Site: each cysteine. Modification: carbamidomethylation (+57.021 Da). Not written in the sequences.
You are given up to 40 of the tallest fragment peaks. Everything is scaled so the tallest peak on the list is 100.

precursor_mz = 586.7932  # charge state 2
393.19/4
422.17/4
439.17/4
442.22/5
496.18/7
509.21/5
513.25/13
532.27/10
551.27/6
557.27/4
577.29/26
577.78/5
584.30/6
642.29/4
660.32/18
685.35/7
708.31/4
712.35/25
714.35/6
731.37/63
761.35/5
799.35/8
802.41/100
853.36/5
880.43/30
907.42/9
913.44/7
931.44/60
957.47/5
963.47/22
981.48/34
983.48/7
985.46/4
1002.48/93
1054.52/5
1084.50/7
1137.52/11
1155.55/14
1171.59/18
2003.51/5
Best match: AVAEAAQNVDGK (0.99)
PTMs: none
Formula: C48H81N15O19
Share of listed intensity explained: 57%
Bonds covered: 7 of 11
Organism: Periconia digitata
Matched peaks:
393.19/4 = y8-NH3++
422.17/4 = ?
439.17/4 = ?
442.22/5 = b5
496.18/7 = ?
509.21/5 = ?
513.25/13 = ?
532.27/10 = y5
551.27/6 = y11++
557.27/4 = ?
577.29/26 = ?
577.78/5 = precursor-H2O++
584.30/6 = ?
642.29/4 = ?
660.32/18 = y6
685.35/7 = ?
708.31/4 = ?
712.35/25 = ?
714.35/6 = y7-NH3
731.37/63 = y7
761.35/5 = ?
799.35/8 = ?
802.41/100 = y8
853.36/5 = ?
880.43/30 = ?
907.42/9 = ?
913.44/7 = y9-H2O
931.44/60 = y9
957.47/5 = ?
963.47/22 = ?
981.48/34 = ?
983.48/7 = ?
985.46/4 = y10-NH3
1002.48/93 = y10
1054.52/5 = ?
1084.50/7 = y11-NH3
1137.52/11 = ?
1155.55/14 = ?
1171.59/18 = ?
2003.51/5 = ?

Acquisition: The material is from Periconia digitata. Sample conditions: strain: Y3 (CNCM I-4278); material: mycelium. Protease for the digest: trypsin. The instrument was timsTOF Pro.